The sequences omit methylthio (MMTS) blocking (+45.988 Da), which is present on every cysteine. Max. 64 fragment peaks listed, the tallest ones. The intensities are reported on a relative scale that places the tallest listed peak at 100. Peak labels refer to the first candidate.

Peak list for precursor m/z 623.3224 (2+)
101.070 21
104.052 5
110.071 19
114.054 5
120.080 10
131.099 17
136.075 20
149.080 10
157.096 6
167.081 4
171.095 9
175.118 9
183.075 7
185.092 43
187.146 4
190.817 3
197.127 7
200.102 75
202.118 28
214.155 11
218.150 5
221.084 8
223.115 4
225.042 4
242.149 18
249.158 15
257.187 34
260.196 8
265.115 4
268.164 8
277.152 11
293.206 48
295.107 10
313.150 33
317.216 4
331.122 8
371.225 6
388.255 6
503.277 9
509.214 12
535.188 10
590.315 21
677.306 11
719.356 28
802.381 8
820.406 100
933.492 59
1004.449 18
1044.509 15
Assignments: imm. Q (101.07), b1 (114.05), a2 (157.10), b2-H2O (167.08), b2 (185.09), internal AQ (200.10), internal QI-CO (214.16), internal QI (242.15), y2 (260.20), b3 (313.15), internal SDQ (331.12), y3-NH3 (371.23), y3 (388.26), y4 (503.28), y5 (590.32), y6 (719.36), y7-H2O (802.38), y7 (820.41), y8 (933.49), y9-NH3 (1044.51)
First choice: [Acetyl]-AAQITESDQIK
Certainty: near certain, 99%
Modified residues: acetylation on the N-terminus; Error: +4.3 ppm; Matched intensity: 58%; Cleavages seen: 9 of 10; Protein match: Mitochondrial import inner membrane translocase subunit (Timm9, A0AAD8CHA5); Location: 2-12; Measured neutral mass: 1244.630 Da

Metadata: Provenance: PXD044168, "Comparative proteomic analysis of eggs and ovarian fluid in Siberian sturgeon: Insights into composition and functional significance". The sample was prepared from Acipenser baerii. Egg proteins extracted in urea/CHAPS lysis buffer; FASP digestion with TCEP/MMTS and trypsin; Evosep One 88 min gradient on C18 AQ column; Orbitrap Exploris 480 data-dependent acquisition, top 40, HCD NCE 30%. Peptides were produced with trypsin as the protease. Spectrometer: Orbitrap Exploris 480.